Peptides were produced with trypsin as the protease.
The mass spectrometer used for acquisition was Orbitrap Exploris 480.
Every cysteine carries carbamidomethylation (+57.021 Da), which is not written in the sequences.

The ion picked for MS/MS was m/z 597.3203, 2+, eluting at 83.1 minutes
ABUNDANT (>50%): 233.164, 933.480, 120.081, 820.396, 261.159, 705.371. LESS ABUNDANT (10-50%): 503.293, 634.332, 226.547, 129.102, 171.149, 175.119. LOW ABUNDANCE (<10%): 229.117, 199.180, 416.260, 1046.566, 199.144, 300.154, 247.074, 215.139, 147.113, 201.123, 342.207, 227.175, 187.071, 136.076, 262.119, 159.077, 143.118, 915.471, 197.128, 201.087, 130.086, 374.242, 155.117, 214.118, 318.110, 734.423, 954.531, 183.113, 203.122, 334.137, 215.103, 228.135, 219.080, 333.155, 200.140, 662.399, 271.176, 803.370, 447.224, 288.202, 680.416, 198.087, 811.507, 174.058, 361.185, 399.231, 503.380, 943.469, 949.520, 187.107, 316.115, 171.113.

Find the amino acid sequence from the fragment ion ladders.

With a charge of 2+, the precursor at m/z 597.3203 amounts to 1192.626 Da as a neutral molecule.

We read the y series from the C-terminus, starting from water plus a proton (19.018):
y1 175.119: +156.101 = R
y2 288.202: +113.083 = L/I
y(n) 416.260: +128.058 = maybe Q, or A + G; order not shown
y(n) 503.293: +87.033 = S
y(n) 634.332: +131.039 = M
y(n) 705.371: +71.039 = A
y(n) 820.396: +115.025 = D
y(n) 933.480: +113.084 = L/I
y(n) 1046.566: +113.086 = L/I
From the final y ion to the whole peptide (MH+): 147.07 = F

b series, N-terminal end first, starting from the mass of a proton (1.007):
b2 261.159: +260.152 = maybe F + L/I; order not shown
b3 374.242: +113.083 = L/I

That gives FLLDAMS[128.058]LR; these steps do not settle the rest. Read L as L or I.

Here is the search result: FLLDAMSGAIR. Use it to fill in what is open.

- GA: calculated 128.059, observed 128.058
Total: 1192.627 Da calculated, 1192.626 Da from the precursor.

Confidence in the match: 99%
Assignments: 175.119 y1 | 288.202 y2 | 416.260 y4 | 503.293 y5 | 634.332 y6 | 705.371 y7 | 820.396 y8 | 933.480 y9 | 1046.566 y10 | 261.159 b2 | 374.242 b3 | 271.176 y2-NH3 | 399.231 y4-NH3 | 803.370 y8-NH3 | 915.471 y9-H2O | 233.164 a2 | 159.077 internal DA-CO | 187.071 internal DA | 199.180 internal LL-CO | 201.123 internal LD-CO | 219.080 internal MS | 227.175 internal LL | 229.117 internal LD | 300.154 internal LDA | 318.110 internal DAM | 120.081 immonium F